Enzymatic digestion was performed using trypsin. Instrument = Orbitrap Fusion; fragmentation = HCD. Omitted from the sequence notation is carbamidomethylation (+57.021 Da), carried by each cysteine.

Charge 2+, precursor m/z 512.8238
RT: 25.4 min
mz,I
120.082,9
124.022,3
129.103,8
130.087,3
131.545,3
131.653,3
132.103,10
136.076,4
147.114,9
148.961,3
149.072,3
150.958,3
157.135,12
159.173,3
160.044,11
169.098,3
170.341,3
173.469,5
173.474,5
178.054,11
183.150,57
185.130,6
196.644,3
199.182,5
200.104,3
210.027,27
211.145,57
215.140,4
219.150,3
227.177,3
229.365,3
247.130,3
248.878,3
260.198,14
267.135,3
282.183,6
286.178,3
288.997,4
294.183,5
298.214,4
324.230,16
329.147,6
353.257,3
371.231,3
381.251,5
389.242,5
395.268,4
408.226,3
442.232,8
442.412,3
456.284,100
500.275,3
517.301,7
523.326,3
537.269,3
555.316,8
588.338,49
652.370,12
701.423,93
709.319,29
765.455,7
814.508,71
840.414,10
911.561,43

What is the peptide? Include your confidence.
{"IPLIAQELK": "99%"}

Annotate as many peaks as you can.
y1 +K 147.114, y2 +L 260.198, y3 +E 389.242, y4 +Q 517.301, y5 +A 588.338, y6 +I 701.423, y7 +L 814.508, y8 +P 911.561, y8++ 456.284, b2 +IP 211.145, b3 +L 324.230, b7 765.455, y1-H2O 129.103, y1-NH3 130.087, y3-H2O 371.231, y4-NH3 500.275, a2 183.150, internal IA-CO 157.135, internal IA 185.130, internal LI-CO 199.182, internal AQ 200.104, internal LI 227.177, internal LIA 298.214, internal AQE 329.147, internal PLIA 395.268, internal IAQE 442.232, internal PLIAQ 523.326, internal PLIAQE 652.370

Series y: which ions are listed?
y1, y2, y3, y4, y5, y6, y7 and y8.

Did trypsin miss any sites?
No site was missed.

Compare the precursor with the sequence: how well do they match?
m/z calculated: 512.8237. Resulting error: +0.2 ppm.

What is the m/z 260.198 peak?
The ion y2 accounts for m/z 260.198: the last 2 residues (LK), charge 1+.